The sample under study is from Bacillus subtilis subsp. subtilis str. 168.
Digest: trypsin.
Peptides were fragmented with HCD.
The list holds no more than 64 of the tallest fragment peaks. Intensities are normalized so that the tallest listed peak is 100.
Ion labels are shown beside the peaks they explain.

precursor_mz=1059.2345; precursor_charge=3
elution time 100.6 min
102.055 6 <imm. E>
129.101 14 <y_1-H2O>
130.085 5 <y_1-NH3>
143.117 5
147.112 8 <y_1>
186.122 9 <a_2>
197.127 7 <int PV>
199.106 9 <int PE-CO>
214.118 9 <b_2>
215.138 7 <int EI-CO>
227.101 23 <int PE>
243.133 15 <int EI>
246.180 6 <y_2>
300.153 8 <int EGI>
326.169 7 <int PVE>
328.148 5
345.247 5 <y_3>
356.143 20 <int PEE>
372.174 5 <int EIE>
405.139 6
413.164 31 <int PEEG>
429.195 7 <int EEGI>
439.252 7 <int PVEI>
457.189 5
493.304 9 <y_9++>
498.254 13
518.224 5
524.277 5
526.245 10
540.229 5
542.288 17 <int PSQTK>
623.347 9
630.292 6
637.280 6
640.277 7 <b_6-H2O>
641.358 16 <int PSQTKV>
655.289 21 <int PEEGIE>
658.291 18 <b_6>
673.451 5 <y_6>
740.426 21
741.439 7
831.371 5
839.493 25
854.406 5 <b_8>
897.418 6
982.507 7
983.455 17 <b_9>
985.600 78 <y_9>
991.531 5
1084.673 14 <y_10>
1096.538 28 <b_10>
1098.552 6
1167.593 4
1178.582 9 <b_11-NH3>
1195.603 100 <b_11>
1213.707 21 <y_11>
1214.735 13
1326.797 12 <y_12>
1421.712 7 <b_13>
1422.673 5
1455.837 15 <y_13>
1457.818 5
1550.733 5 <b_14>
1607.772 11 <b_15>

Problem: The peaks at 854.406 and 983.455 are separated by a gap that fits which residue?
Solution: Observed difference: 129.049. Matching residue: glutamate (E). Residue mass: 129.043.

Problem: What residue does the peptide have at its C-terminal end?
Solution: Lysine, i.e. K.

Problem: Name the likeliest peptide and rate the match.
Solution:
  NVGYSHPVEIVPEEGIEIEVPSQTKVVVK (99%)

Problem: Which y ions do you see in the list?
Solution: y1, y2, y3, y6, y9, y10, y11, y12 and y13.

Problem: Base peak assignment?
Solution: That peak, m/z 1195.603, is b_11: the first 11 residues (NVGYSHPVEIV), charge 1+.